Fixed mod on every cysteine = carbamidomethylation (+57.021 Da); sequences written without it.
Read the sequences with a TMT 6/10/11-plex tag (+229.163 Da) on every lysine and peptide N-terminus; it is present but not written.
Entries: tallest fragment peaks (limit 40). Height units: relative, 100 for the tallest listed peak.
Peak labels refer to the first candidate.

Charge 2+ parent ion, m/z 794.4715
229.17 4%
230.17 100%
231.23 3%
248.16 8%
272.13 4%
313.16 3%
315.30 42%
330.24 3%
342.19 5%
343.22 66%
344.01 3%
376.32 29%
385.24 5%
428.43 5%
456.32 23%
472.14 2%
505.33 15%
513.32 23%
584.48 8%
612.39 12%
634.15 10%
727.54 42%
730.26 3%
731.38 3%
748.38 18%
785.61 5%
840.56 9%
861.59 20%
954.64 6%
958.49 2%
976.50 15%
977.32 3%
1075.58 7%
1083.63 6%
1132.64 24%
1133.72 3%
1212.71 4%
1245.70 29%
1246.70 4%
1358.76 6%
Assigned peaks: a1 at 315.30 | b1 at 343.22 | y1 at 376.32 | a2 at 428.43 | b2 at 456.32 | y2 at 505.33 | b3 at 513.32 | a4 at 584.48 | b4 at 612.39 | b5 at 727.54 | y4-NH3 at 731.38 | y4 at 748.38 | precursor-H2O 2+ at 785.61 | b6 at 840.56 | y5 at 861.59 | b7 at 954.64 | y6-H2O at 958.49 | y6 at 976.50 | y6 isotope at 977.32 | y7 at 1075.58 | b8 at 1083.63 | y8 at 1132.64 | y8 isotope at 1133.72 | b9 at 1212.71 | y9 at 1245.70 | y9 isotope at 1246.70
Best hit: IIGVDINEEK
Reliability: 99%
Lower-ranked matches: none in contention
Calculated mass: 1586.9285 Da
Mass error: -0.0 ppm
Backbone bonds with an ion: 9 of 9
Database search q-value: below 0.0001
Order not shown by the fragments: none

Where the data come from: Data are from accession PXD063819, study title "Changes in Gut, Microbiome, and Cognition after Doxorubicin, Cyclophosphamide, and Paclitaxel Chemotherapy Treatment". Biological source: Mus musculus. Protease used: trypsin. The experiment used Orbitrap Eclipse as its mass spectrometer. Fragment m/z values are accurate only to about 0.5.